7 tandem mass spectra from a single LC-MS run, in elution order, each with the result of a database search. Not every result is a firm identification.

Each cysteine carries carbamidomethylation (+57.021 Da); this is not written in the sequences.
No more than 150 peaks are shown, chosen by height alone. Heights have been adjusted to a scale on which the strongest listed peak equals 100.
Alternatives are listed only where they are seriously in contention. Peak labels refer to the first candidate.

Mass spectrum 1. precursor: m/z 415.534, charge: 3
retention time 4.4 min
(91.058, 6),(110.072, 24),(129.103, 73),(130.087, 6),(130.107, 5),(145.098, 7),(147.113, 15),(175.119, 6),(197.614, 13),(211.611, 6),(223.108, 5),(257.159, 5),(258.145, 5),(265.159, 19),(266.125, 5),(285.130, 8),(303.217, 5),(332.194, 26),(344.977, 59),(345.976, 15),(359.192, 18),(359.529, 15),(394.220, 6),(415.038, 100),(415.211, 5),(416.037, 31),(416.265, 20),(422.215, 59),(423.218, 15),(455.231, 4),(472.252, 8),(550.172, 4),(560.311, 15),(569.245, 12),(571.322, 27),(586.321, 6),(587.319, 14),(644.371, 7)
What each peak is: -
Candidates, best first: none found

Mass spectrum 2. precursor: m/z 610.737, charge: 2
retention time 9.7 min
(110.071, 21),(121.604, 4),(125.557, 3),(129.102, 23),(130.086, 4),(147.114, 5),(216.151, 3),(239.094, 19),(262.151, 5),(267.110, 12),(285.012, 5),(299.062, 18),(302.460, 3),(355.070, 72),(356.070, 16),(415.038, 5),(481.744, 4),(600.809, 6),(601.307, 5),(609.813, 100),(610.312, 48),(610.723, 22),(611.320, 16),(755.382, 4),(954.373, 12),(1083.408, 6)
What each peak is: 110.07 is imm. H, 954.37 is y7, 267.11 is b2, 1083.41 is y8
Candidates, best first:
1. HEETMCEER (0.75)

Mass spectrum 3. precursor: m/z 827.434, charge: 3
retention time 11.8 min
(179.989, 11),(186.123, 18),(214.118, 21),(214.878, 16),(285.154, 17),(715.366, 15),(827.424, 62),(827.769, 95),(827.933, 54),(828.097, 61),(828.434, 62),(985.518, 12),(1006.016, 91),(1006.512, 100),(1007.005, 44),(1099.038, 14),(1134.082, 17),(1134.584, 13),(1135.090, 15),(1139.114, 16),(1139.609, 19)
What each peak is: -
Candidates, best first: no peptide assigned

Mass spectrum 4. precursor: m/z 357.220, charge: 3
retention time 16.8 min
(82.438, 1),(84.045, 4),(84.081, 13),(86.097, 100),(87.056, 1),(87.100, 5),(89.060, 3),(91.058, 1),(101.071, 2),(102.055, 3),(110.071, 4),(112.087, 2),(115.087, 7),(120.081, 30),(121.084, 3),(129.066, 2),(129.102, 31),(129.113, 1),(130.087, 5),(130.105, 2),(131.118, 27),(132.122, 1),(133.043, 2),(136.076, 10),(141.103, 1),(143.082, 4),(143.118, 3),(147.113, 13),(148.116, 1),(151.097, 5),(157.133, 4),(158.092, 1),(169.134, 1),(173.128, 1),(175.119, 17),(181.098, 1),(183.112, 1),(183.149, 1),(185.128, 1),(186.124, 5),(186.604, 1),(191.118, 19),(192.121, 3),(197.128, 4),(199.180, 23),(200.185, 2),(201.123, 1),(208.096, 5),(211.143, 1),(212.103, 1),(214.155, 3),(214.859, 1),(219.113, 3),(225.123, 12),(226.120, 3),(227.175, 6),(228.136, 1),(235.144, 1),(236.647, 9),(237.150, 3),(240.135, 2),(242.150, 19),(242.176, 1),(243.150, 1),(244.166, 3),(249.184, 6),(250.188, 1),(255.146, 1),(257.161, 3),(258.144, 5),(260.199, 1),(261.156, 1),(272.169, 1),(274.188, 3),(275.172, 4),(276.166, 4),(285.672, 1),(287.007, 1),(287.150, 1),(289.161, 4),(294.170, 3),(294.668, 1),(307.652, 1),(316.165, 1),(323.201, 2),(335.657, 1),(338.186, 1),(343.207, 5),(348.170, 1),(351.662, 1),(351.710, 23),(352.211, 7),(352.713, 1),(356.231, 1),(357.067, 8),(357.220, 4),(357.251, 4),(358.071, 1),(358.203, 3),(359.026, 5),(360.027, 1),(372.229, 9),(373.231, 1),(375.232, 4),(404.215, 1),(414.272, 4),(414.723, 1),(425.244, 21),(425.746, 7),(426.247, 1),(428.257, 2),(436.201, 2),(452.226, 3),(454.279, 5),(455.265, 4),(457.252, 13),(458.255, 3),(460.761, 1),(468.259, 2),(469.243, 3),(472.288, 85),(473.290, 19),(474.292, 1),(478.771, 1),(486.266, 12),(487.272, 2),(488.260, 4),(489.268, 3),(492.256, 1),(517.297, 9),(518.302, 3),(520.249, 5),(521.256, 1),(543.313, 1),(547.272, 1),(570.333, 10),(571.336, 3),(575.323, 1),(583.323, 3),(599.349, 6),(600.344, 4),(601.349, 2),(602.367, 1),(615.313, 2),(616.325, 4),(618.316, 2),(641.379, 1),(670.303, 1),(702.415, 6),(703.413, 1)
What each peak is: -
Candidates, best first: no confident match

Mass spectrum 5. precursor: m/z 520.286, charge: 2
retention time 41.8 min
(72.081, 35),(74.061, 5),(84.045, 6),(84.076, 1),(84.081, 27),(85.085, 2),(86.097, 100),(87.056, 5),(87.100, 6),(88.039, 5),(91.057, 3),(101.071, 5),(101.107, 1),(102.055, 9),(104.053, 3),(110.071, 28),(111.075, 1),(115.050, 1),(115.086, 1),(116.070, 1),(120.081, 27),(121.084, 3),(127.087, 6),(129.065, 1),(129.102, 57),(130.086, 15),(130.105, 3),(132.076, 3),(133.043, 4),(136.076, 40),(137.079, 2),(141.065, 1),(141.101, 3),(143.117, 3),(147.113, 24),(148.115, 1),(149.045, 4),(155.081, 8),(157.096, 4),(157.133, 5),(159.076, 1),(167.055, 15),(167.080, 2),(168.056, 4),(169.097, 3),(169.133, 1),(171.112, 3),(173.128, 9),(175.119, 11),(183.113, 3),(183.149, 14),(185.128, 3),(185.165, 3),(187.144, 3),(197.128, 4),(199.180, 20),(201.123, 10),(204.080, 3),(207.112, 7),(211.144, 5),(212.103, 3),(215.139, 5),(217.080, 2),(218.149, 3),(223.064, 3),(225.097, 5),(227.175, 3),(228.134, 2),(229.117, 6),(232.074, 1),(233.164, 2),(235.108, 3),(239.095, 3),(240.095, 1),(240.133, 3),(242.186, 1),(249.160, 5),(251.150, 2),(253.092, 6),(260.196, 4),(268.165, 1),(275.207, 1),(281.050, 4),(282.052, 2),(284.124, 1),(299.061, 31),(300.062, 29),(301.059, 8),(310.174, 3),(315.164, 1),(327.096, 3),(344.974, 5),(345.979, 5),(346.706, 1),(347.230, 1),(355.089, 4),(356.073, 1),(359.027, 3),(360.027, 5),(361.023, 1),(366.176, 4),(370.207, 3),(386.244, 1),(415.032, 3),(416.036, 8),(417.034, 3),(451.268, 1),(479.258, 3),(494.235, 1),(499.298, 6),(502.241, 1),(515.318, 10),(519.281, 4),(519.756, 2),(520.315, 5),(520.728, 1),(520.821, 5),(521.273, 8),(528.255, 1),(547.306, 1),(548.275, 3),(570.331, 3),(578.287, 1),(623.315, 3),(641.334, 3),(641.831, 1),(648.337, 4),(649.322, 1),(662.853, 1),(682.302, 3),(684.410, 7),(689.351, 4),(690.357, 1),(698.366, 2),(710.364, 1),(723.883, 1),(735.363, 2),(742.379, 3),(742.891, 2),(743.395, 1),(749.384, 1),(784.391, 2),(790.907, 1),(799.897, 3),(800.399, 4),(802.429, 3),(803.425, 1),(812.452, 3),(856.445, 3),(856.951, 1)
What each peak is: -
Candidates, best first: unassigned

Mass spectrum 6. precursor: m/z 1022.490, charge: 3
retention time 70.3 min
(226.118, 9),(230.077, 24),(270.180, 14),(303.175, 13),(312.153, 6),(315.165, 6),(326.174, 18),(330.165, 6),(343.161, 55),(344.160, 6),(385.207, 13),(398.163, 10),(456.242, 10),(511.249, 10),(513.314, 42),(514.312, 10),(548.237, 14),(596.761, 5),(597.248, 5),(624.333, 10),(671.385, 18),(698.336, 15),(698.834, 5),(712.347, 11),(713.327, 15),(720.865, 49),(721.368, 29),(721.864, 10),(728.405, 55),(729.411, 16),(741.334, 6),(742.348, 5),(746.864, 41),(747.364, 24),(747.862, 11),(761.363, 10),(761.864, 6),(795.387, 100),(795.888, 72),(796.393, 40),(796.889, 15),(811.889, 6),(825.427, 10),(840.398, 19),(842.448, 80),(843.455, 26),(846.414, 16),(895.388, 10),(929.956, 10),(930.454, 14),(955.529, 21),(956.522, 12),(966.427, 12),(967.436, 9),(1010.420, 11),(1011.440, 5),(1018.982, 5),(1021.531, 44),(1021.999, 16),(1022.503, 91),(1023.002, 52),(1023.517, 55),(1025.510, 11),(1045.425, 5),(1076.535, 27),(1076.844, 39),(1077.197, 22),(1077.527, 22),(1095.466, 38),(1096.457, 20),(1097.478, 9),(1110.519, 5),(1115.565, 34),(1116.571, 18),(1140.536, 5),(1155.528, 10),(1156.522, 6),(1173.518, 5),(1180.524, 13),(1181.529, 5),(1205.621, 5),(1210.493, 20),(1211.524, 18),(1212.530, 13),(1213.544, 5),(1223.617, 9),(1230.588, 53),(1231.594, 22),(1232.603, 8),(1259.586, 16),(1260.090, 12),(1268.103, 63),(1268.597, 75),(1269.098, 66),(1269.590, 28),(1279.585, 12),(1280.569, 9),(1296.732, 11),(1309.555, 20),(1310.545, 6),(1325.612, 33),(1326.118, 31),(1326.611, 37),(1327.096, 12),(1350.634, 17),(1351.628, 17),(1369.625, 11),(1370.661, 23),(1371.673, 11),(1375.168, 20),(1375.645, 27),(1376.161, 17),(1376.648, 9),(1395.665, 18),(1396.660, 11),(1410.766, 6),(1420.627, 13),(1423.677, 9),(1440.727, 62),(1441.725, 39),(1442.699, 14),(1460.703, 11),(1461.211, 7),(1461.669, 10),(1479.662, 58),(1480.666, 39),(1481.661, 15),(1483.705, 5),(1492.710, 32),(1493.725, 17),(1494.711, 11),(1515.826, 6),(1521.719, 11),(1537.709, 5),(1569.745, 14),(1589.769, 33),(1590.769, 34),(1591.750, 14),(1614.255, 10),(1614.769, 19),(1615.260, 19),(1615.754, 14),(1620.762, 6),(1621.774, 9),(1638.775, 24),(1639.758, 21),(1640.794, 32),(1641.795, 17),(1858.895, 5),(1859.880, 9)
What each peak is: -
Candidates, best first: not identified

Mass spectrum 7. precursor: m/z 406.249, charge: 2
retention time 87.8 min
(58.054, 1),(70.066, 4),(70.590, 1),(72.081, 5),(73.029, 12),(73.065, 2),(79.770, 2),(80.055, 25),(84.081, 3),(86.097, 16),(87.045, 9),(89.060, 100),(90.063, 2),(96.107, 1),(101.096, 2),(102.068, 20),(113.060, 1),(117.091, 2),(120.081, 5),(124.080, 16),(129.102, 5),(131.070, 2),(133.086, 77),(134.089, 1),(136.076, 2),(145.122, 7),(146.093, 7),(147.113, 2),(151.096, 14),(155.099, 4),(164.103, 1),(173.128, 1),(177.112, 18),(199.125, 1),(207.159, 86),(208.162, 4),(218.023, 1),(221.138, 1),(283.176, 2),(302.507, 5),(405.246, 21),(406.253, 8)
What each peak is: -
Candidates, best first: no confident match

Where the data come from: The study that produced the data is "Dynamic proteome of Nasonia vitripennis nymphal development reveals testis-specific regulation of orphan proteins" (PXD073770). Sample organism: Nasonia vitripennis. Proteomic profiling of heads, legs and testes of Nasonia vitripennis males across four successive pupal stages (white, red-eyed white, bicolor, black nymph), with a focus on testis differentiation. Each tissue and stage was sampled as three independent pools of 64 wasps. Protein digestion was performed with trypsin. Recorded on Q Exactive HF.